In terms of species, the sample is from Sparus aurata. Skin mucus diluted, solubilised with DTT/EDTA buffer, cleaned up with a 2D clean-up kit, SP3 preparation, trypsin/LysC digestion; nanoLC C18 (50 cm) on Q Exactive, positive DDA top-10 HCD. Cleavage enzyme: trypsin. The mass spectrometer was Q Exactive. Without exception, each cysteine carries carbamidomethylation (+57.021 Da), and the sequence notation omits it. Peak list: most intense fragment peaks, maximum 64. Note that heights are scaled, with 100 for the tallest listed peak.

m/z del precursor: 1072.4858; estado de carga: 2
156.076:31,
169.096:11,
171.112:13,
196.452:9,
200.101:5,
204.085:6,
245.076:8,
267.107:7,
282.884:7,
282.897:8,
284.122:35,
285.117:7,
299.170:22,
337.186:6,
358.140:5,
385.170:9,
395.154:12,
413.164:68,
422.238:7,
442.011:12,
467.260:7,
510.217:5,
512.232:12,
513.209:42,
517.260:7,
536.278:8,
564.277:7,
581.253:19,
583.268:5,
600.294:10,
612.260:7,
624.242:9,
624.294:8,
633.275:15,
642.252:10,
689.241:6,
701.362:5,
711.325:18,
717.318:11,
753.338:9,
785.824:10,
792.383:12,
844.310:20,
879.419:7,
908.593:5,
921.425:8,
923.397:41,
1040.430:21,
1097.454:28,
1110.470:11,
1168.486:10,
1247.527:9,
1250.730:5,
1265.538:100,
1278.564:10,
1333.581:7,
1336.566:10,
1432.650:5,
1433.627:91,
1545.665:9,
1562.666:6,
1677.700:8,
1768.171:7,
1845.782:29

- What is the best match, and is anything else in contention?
    VAQPADEPAPAGPVSDEPMEH: near certain

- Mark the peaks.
  156.076 -> y1 +H, 285.117 -> y2 +E, 513.209 -> y4 +PM, 642.252 -> y5 +E, 844.310 -> y7 +SD, 1040.430 -> y9 +PV, 1097.454 -> y10 +G, 1168.486 -> y11 +A, 1265.538 -> y12 +P, 633.275 -> y12++, 1336.566 -> y13 +A, 1433.627 -> y14 +P, 717.318 -> y14++, 1562.666 -> y15 +E, 1677.700 -> y16 +D, 1845.782 -> y18 +PA, 923.397 -> y18++, 171.112 -> b2 +VA, 299.170 -> b3 +Q, 467.260 -> b5 +PA, 711.325 -> b7 +DE, 879.419 -> b9 +PA, 267.107 -> y2-H2O, 624.242 -> y5-H2O, 1247.527 -> y12-H2O, 564.277 -> b6-H2O, 169.096 -> int PA, 200.101 -> int AQ, 245.076 -> int DE, 284.122 -> int PAD, 337.186 -> int PAPA, 358.140 -> int EPM, 413.164 -> int PADE, 422.238 -> int PAGPV, 510.217 -> int PADEP, 581.253 -> int PADEPA